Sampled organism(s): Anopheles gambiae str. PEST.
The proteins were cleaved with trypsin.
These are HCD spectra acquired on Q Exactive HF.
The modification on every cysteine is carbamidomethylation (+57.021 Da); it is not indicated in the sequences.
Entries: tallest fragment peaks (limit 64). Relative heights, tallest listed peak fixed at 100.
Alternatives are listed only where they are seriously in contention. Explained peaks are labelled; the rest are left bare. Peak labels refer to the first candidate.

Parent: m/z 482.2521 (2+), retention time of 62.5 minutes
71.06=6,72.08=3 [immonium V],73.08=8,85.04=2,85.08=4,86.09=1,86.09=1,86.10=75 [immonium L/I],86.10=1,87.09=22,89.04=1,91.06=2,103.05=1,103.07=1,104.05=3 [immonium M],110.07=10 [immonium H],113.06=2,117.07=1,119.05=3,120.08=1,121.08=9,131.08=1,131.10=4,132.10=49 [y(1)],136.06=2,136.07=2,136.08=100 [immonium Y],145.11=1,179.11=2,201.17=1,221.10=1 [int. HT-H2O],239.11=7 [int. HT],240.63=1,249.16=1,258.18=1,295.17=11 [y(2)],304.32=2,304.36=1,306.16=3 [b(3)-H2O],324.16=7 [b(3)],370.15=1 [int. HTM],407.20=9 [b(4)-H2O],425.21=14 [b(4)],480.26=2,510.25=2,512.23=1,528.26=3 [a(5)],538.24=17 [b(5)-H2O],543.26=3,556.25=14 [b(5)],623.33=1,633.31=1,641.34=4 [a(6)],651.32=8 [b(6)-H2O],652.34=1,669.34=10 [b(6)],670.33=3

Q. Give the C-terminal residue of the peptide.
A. Leucine or isoleucine (L/I).

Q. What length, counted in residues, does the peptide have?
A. The peptide has 8 residues.

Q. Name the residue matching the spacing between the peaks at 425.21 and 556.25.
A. Taking the difference yields 131.04, in agreement with methionine (M), residue mass 131.04.

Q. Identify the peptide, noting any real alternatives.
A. SVHTMLYL
Assignment confidence: 98%

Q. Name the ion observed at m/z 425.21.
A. What appears at m/z 425.21 is b(4), namely the first 4 residues (SVHT), charge 1+.

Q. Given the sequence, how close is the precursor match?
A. m/z calculated: 482.2520. Resulting error: +0.1 ppm.